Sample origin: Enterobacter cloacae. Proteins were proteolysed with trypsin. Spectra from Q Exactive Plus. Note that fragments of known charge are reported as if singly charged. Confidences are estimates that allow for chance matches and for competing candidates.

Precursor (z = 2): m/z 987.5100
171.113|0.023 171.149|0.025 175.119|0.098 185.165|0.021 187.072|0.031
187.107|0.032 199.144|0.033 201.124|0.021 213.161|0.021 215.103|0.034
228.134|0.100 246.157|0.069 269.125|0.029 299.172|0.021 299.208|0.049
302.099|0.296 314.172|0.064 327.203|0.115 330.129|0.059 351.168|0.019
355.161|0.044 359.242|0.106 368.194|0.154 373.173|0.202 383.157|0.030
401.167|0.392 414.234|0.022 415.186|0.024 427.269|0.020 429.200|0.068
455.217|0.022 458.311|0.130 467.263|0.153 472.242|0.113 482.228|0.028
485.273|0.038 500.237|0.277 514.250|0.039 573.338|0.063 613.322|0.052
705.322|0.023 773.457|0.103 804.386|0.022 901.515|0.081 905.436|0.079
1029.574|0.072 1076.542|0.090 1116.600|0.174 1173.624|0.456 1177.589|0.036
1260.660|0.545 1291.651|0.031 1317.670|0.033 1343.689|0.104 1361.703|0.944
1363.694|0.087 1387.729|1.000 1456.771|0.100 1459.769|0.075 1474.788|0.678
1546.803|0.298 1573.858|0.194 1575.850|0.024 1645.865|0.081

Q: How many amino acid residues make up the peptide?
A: Its length is 19 residues.

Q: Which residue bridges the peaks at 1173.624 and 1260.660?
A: gap=87.036; residue=serine (S); residue mass=87.032

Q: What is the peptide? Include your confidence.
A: ADDVVITSGSQQSLDVLAR, high

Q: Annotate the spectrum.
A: 171.149 [int VV-CO], 175.119 [y1], 185.165 [int VI-CO], 187.072 [b2], 187.107 [int DV-CO], 199.144 [int VV], 201.124 [int SL], 213.161 [int VI], 215.103 [int DV], 246.157 [y2], 302.099 [b3], 314.172 [int DVV], 330.129 [int DDV], 359.242 [y3], 373.173 [a4], 383.157 [b4-H2O], 401.167 [b4], 429.200 [int DDVV], 458.311 [y4], 472.242 [a5], 482.228 [b5-H2O], 500.237 [b5], 573.338 [y5], 613.322 [b6], 773.457 [y7], 901.515 [y8], 1029.574 [y9], 1116.600 [y10], 1173.624 [y11], 1260.660 [y12], 1343.689 [y13-H2O], 1361.703 [y13], 1456.771 [y14-H2O], 1474.788 [y14], 1573.858 [y15]

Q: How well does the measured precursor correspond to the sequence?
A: By calculation the m/z is 987.5106, which means an error of -0.6 ppm.

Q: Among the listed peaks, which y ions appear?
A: y1, y2, y3, y4, y5, y7, y8, y9, y10, y11, y12, y13, y14 and y15.

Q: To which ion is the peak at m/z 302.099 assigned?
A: The ion observed at m/z 302.099 is b3. It represents the first 3 residues (ADD), charge 1+.